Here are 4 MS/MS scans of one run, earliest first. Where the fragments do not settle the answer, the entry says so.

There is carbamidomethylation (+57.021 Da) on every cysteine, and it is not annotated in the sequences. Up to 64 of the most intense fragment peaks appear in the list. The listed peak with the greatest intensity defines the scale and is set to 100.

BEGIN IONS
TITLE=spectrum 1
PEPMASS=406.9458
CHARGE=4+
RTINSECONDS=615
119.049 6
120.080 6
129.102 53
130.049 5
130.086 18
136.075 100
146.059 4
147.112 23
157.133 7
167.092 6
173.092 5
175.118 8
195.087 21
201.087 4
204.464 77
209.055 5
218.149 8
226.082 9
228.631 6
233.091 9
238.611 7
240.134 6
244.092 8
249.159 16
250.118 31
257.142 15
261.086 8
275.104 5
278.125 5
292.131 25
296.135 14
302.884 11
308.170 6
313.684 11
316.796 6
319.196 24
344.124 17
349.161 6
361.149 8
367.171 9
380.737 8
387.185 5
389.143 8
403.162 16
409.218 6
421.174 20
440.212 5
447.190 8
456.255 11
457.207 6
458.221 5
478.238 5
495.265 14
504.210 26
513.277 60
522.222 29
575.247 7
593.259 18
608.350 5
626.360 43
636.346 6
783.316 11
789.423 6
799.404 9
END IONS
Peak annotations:
147.112	y1 +K
218.149	y2 +A
319.196	y3 +T
456.255	y4 +H
228.631	y4 2+
513.277	y5 +G
257.142	y5 2+
626.360	y6 +L
313.684	y6 2+
789.423	y7 +Y
292.131	b2 +M[Dioxidation]K
421.174	b3 +E
522.222	b4 +T
593.259	b5 +A
129.102	y1-H2O
130.086	y1-NH3
495.265	y5-H2O
608.350	y6-H2O
275.104	b2-NH3
403.162	b3-H2O
504.210	b4-H2O
575.247	b5-H2O
167.092	internal GH-CO
173.092	internal TA
195.087	internal GH
201.087	internal AE
226.082	internal EN-H2O
244.092	internal EN
278.125	internal GHT-H2O
296.135	internal GHT
308.170	internal LGH
367.171	internal GHTA
409.218	internal LGHT
136.075	imm(Y)
Candidate sequences:
1. M[Dioxidation]KETAENYLGHTAK (90%)
Monoisotopic mass: 1623.7563 Da
Precursor error: -1.3 ppm
From protein: Stress-70 protein, mitochondrial (Hspa9, P38647)
Position in protein: 174-187
Order taken from the database: M1-K2, E6-N7

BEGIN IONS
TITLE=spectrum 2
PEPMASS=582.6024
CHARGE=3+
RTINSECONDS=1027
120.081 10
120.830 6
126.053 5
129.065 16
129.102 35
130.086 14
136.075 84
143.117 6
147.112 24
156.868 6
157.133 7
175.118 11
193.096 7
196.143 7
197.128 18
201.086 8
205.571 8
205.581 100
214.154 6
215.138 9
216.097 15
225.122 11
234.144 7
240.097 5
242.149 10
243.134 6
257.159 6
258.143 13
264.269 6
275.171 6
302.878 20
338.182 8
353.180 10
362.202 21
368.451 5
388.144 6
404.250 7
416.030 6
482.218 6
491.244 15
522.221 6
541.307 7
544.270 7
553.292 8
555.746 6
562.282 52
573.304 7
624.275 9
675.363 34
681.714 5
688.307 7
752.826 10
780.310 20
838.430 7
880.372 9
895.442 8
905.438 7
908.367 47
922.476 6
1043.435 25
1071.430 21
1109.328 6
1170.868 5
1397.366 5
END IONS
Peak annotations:
147.112	y1 +K
275.171	y2 +Q
362.202	y3 +S
491.244	y4 +E
562.282	y5 +A
675.363	y6 +L
338.182	y6 2+
838.430	y7 +Y
895.442	y8 +G
624.275	y12 2+
688.307	y13 2+ +Q
752.826	y14 2+ +E
129.065	b2 +AG
242.149	b3 +L
780.310	b8
908.367	b10 +AG
1071.430	b11 +Y
129.102	y1-H2O
130.086	y1-NH3
257.159	y2-H2O
258.143	y2-NH3
544.270	y5-H2O
353.180	b4-H2O
482.218	b5-NH3
214.154	a3
880.372	a10
1043.435	a11
201.086	internal AE
215.138	internal LE-CO
216.097	internal SQ
225.122	internal LE-H2O
243.134	internal LE
136.075	imm(Y)
Candidate sequences:
1. AGLEQGSDAGYLAESQK, carrying a sodium ion in place of a proton (+21.982 Da) at an undetermined site (90%)
From protein: Trifunctional enzyme subunit alpha, mitochondrial (Hadha, Q8BMS1)
Position in protein: 310-326

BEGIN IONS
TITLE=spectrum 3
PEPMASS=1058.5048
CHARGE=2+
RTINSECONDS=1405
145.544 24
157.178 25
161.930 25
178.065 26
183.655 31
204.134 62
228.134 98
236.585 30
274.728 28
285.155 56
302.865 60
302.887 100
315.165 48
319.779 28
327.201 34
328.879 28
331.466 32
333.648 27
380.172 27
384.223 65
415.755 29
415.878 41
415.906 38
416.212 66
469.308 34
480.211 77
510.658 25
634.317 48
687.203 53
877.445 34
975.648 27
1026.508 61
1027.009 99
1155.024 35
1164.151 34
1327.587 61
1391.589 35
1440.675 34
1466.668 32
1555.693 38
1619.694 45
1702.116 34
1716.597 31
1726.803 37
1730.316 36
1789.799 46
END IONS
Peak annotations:
204.134	y2 +GK
480.211	y4 +M[Oxidation]E
1619.694	y15
1789.799	y17 +GI
228.134	b3 +GAV
327.201	b4 +V
384.223	b5 +G
634.317	b7 +ID[Cation:Na]
315.165	y3-H2O
416.212	y4-CH4SO
1555.693	y15-CH4SO
1026.508	p-CH4SO 2+
1027.009	p-CH4SO 2+ isotope
Candidate sequences:
1. GAVVGIDLGTTNSCVAVM[Oxidation]EGK, carrying a sodium ion in place of a proton (+21.982 Da) at an undetermined site (40%)
2. other (60%)

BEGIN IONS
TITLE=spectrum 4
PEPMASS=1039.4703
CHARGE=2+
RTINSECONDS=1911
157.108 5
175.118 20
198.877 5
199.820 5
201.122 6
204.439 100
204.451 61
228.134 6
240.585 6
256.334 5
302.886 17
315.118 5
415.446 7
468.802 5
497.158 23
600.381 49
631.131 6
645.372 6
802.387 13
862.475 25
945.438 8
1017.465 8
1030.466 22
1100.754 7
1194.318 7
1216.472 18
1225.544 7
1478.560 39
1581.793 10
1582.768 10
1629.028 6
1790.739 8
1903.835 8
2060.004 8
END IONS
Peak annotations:
175.118	y1 +R
600.381	y5
862.475	y7 +FD
1581.793	y14
945.438	y17 2+ +NGD[Cation:Na]
497.158	b5
1216.472	b12
1478.560	b14 +FD
1790.739	b17 +QAL
1903.835	b18 +L
157.108	y1-H2O
1030.466	p-H2O 2+
228.134	internal LGG
Candidate sequences:
1. STNGDTFLGGEDFDQALLR and a sodium ion in place of a proton (+21.982 Da), position not fixed by the fragments (40%)
2. other (60%)

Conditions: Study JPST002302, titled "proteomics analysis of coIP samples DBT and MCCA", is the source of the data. The sample analysed here came from Mus musculus. The sample: treatment: anti-DBT antibody pull-down. enzyme=trypsin. These are HCD spectra acquired on Q Exactive.